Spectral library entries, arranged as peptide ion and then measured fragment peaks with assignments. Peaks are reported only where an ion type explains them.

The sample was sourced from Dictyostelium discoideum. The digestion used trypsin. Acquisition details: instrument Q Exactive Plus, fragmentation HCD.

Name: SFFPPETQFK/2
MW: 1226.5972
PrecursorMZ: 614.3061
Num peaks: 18
129.103 27 y1-H2O
130.086 14 y1-NH3
147.113 20 y1
199.108 4 internal PE-CO
207.113 95 a2
212.102 4 internal TQ-H2O
217.133 13 internal FP-CO
227.102 9 internal PE
230.114 3 internal TQ
235.108 60 b2
245.130 4 internal FP
382.175 29 b3
423.721 87 y7++
497.255 48 y8++
523.292 4 y4
749.383 39 y6
846.436 100 y7
993.504 14 y8
Confidence in the match: high, 98%